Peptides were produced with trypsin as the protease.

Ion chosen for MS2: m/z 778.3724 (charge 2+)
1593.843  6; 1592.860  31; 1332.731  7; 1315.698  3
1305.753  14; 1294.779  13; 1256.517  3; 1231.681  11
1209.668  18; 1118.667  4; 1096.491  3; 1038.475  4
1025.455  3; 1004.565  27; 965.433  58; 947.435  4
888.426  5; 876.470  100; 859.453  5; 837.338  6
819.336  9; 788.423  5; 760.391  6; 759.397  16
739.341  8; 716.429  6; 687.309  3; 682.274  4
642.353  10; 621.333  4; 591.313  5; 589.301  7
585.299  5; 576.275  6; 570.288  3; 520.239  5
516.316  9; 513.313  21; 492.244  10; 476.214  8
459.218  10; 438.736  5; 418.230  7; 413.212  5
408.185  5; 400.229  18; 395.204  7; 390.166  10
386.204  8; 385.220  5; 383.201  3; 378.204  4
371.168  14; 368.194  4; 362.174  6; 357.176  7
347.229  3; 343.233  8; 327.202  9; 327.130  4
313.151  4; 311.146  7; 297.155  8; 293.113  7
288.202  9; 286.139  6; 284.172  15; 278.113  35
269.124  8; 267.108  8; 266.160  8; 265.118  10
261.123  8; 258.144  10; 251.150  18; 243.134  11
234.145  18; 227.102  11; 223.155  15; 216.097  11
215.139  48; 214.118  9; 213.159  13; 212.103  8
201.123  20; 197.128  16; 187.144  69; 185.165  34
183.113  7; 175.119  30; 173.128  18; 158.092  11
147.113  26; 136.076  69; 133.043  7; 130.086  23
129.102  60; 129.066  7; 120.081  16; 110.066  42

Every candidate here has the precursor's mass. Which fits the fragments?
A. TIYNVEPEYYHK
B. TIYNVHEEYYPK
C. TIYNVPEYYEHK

C, which is TIYNVPEYYEHK.

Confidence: high, 99%
Fragment annotation: 129.102 = y1-H2O; 130.086 = y1-NH3; 136.076 = immonium Y; 147.113 = y1; 187.144 = a2; 197.128 = b2-H2O; 215.139 = b2; 266.160 = y2-H2O; 284.172 = y2; 378.204 = b3; 390.166 = int. PEY; 395.204 = y3-H2O; 413.212 = y3; 492.244 = b4; 576.275 = y4; 591.313 = b5; 682.274 = int. PEYYE; 739.341 = y5; 965.433 = y7
Probably co-isolated: LVNATQNPYTNIKPHELPQR (3+, m/z 778.42): 175.119 = y1; 213.159 = b2; 327.202 = b3; 400.229 = y3; 513.313 = y4; 642.353 = y5; 876.470 = y7; 1004.565 = y8; 1231.681 = y10; 1332.731 = y11; 1592.860 = y13